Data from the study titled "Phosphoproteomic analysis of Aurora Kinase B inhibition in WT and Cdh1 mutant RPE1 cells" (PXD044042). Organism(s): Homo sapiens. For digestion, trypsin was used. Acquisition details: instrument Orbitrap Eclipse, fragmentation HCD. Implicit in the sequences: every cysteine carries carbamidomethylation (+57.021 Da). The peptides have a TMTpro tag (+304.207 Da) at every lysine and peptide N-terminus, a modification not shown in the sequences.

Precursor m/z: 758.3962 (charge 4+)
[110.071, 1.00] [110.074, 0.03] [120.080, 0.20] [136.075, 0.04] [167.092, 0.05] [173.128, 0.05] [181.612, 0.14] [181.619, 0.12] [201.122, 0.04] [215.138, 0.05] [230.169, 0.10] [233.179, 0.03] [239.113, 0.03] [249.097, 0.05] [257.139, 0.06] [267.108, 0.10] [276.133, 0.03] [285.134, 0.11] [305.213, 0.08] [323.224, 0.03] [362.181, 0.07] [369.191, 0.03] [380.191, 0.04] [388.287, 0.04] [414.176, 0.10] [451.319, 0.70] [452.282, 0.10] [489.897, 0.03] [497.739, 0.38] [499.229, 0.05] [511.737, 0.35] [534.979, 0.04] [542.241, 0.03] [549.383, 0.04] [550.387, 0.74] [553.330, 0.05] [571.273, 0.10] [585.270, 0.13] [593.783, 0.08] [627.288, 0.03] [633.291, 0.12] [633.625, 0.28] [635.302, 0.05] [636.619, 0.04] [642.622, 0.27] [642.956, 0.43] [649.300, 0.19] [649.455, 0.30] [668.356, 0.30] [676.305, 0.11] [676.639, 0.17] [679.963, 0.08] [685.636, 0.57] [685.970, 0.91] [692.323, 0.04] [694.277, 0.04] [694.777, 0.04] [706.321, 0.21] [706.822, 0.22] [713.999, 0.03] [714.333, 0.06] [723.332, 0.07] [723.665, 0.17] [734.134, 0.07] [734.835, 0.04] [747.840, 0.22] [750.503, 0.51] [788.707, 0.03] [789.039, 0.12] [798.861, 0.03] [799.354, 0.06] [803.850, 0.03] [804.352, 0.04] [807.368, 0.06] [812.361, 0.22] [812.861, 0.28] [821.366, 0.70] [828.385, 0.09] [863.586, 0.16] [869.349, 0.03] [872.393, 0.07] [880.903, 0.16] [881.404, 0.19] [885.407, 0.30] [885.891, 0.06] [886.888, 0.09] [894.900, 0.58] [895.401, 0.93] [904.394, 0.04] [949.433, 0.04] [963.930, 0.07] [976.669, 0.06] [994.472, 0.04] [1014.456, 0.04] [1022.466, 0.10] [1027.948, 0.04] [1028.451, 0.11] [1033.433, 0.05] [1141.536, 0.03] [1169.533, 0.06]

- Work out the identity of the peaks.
  110.071 is imm. H, 895.401 is b12^2+ isotope, 685.970 is b14^3+ isotope, 550.387 is y2, 451.319 is y1, 821.366 is b11^2+, 894.900 is b12^2+, 685.636 is b14^3+, 750.503 is y4, 642.956 is b13^3+ isotope, 511.737 is b6^2+, 668.356 is b3, 885.407 is b5, 649.455 is y3, 812.861 is b11-H2O^2+ isotope, 642.622 is b13^3+, 706.822 is b9^2+ isotope, 747.840 is b10-H2O^2+, 812.361 is b11-H2O^2+, 706.321 is b9^2+, 120.080 is imm. F, 649.300 is b8^2+, 723.665 is b15^3+ isotope, 863.586 is y5, 585.270 is b7^2+, 285.134 is HF internal, 414.176 is EFH internal, 452.282 is b1, 1022.466 is b6, 267.108 is HE internal, 828.385 is b4, 305.213 is intact tag, 723.332 is b15^3+, 362.181 is HEL-H2O internal, 257.139 is HF-CO internal, 1169.533 is b7, 976.669 is y6, 885.891 is b12-H2O^2+, 173.128 is TV-CO internal, 249.097 is HE-H2O internal, 553.330 is b2, 215.138 is IT internal, 994.472 is a6, 201.122 is TV internal, 380.191 is HEL internal, 1027.948 is b14^2+, 1141.536 is a7, 239.113 is HE-CO internal, 276.133 is FQ internal

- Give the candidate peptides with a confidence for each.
  1. FTDCGHFQNTEFHELITVVK (almost certain)

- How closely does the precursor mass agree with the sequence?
  Theory gives m/z 758.3964; the error is then -0.3 ppm.

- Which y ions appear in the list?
  y1, y2, y3, y4, y5 and y6.